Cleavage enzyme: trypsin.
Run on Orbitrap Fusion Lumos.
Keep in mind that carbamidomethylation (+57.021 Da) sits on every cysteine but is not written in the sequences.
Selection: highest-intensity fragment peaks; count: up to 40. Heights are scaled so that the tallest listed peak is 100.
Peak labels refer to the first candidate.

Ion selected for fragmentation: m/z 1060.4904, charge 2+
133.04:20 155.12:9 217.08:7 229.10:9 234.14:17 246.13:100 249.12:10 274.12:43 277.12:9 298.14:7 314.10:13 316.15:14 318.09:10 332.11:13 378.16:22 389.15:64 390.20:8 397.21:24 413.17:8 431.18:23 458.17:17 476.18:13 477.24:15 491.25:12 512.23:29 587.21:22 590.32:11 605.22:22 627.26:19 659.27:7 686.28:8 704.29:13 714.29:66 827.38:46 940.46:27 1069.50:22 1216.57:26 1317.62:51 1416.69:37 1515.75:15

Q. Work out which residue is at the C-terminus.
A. K, that is, lysine.

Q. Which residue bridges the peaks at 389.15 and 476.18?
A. Delta = 87.03; match: serine (S) (residue mass 87.03).

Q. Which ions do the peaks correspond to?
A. a2 (246.13) | y6 (714.29) | b3 (389.15) | y11 (1317.62) | y7 (827.38) | b2 (274.12) | y12 (1416.69) | y4 (512.23) | y8 (940.46) | y10 (1216.57) | y3 (397.21) | internal DSEV (431.18) | internal TFE (378.16) | y9 (1069.50) | b5-H2O (587.21) | b5 (605.22) | a1 (133.04) | y5 (627.26) | y2 (234.14) | b4-H2O (458.17) | y13 (1515.75) | internal LDS (316.15) | internal DSE (332.11) | internal DSE-H2O (314.10) | b4 (476.18) | b6 (704.29) | internal TFEI (491.25) | internal SDD (318.09) | internal TF (249.12) | internal FE (277.12) | b6-H2O (686.28) | internal LDS-H2O (298.14) | internal SE (217.08)

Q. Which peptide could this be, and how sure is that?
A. CLDSEVVTFEILSDDYSK (99%)

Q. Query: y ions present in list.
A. y2, y3, y4, y5, y6, y7, y8, y9, y10, y11, y12 and y13.

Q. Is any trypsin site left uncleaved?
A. No.

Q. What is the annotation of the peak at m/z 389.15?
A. The peak at m/z 389.15 is assigned to b3, which represents the first 3 residues (CLD), charge 1+.

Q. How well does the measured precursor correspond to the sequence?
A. Error in ppm: -0.2 (calculated m/z 1060.4906).